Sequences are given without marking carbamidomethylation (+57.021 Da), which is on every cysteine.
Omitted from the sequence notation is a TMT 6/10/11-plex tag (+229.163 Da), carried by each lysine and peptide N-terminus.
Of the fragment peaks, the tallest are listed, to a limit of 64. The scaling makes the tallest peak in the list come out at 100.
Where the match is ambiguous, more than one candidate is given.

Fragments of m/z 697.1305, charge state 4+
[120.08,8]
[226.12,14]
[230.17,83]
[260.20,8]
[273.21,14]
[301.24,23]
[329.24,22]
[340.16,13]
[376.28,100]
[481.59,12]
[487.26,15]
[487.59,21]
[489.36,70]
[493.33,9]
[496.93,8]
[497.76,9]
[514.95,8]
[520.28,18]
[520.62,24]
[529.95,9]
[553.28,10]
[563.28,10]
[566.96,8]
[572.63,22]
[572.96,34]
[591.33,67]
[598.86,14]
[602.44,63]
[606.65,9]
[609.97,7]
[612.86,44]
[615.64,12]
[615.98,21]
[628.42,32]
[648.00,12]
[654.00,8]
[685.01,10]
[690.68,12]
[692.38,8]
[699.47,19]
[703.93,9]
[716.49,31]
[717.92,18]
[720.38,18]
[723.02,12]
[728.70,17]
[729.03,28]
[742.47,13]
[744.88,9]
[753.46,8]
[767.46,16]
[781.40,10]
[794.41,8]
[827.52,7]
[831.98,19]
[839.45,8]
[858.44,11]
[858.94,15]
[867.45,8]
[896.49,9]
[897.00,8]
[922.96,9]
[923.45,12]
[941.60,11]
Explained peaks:
376.28,y(1)
489.36,y(2)
602.44,y(3)
716.49,y(4)
941.60,y(6)
781.40,y(11)(2+)
329.24,b(1)
591.33,b(3)
720.38,b(4)
867.45,b(5)
612.86,b(6)(2+)
717.92,b(8)(2+)
767.46,b(9)(2+)
831.98,b(10)(2+)
922.96,b(11)(2+)
699.47,y(4)-NH3
827.52,y(5)-NH3
553.28,y(7)-H2O(2+)
301.24,a(1)
839.45,a(5)
226.12,int PQ
340.16,int PQN
120.08,immonium F
230.17,cleaved tag
Peptide call: VFDEFKPLVEEPQNLIK and an iron(III) ion in place of three protons (+52.911 Da), position not fixed by the fragments - 90%
Protein match: Albumin (ALB, P02768)
Position in protein: 397-413
Protein's organism: Homo sapiens

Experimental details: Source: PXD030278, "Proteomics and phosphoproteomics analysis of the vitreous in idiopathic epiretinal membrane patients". Sampled organism(s): Homo sapiens. The study characterizes the vitreous proteome and phosphoproteome of patients with idiopathic epiretinal membrane, compared with patients with idiopathic macular hole as controls, to find fibrosis-related biomarkers and therapeutic targets. Samples were TMT-labelled and pooled, with parallel reaction monitoring used for verification. The digesting enzyme was trypsin. MS2 spectra: HCD, acquired on Orbitrap Exploris 480.